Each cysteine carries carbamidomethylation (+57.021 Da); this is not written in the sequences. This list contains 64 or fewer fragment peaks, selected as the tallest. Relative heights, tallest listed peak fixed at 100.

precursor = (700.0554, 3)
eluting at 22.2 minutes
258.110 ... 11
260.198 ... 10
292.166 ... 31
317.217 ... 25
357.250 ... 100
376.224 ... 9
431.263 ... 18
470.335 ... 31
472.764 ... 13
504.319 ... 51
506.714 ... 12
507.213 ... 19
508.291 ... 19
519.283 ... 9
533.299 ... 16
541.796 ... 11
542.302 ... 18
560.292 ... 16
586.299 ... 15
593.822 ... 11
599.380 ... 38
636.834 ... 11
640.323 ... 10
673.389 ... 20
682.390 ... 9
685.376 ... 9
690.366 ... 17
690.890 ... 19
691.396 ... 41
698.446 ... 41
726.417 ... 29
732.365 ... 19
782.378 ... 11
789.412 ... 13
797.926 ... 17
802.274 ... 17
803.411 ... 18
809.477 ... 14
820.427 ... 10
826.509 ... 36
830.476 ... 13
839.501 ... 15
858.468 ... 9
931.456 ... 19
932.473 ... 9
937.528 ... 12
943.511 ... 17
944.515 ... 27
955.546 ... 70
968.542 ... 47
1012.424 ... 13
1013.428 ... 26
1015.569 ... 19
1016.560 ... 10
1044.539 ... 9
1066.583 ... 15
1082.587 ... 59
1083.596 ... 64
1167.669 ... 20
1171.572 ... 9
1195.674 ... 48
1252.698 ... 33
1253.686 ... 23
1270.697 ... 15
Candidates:
- IVYKPATGNAQEQVELPLK (confidence 99%)
Mods: none
Chemical formula: C95H156N24O29
Calculated mass: 2097.1470 Da
Matched intensity: 50%
Bonds covered: 13 of 18
Protein match: Type VI secretion system contractile sheath small subunit (tssB, A0A4Y6B727)
Location: 15-33
Taxon: Myxococcus xanthus
Specificity: one end was not made by the enzyme
Residues the ladder does not order: I1-V2, P5-G8, L18-K19
Assignments: 260.198 [y2 +LK], 357.250 [y3 +P], 470.335 [y4 +L], 599.380 [y5 +E], 698.446 [y6 +V], 826.509 [y7 +Q], 955.546 [y8 +E], 1083.596 [y9 +Q], 542.302 [y9++], 797.926 [y15++], 943.511 [y17++ +YK], 376.224 [b3 +IVY], 504.319 [b4 +K], 830.476 [b8], 944.515 [b9 +N], 472.764 [b9++], 1015.569 [b10 +A], 508.291 [b10++], 636.834 [b12++ +QE], 809.477 [y7-NH3], 937.528 [y8-H2O], 1066.583 [y9-NH3], 533.299 [y9-H2O++], 789.412 [y15-NH3++], 258.110 [int QE], 292.166 [int YK]

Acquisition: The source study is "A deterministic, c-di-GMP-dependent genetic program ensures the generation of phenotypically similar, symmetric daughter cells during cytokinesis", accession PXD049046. Origin (species): Myxococcus xanthus. Experimental condition: material: cells; treatment: biotin 100 µM and cephalexin 35 µg/ml; time: 4 h; medium: 1% CTT liquid medium; extract: streptavidin enrichment of biotinylated proteins, on-bead tryptic digest. Digestion protease: trypsin. Mass spectrometer Orbitrap Exploris 480, fragmentation HCD.